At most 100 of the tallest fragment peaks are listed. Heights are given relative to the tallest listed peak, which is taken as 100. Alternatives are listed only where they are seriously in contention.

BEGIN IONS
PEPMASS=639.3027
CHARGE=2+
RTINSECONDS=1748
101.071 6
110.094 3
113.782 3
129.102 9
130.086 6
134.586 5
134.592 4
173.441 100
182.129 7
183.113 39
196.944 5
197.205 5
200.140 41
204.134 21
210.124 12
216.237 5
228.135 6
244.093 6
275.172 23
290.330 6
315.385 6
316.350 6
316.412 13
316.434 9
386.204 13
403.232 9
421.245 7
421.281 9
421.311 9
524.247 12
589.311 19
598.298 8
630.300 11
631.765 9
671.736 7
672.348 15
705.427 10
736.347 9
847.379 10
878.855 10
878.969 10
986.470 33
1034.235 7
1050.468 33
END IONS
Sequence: QVADQM(ox)WQAGK
Posterior probability: 99%
Competing matches: nothing close
Calculated monoisotopic mass: 1276.5870 Da
Share of listed intensity explained: 48%
Protein match: Protein YIPF3 (YIPF3, Q9GZM5)
Neutral mass: 1276.591 Da
Stretches of unproven order: Q1-V2, A3-Q5, G10-K11
Fragment assignments: {"101.071": "a1", "129.102": "y1-H2O", "130.086": "y1-NH3", "200.140": "a2", "204.134": "y2", "210.124": "b2-H2O", "228.135": "b2", "275.172": "y3", "386.204": "y4-NH3", "403.232": "y4", "524.247": "b5-H2O", "589.311": "y5", "630.300": "prec-H2O²⁺", "672.348": "y6-CH4SO", "736.347": "y6", "847.379": "y7-NH3", "986.470": "y9-CH4SO", "1050.468": "y9"}

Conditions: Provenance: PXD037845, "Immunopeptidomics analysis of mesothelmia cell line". The biological source of the sample is Homo sapiens. Digestion: none; peptides measured without protease treatment. Instrument = Orbitrap Fusion.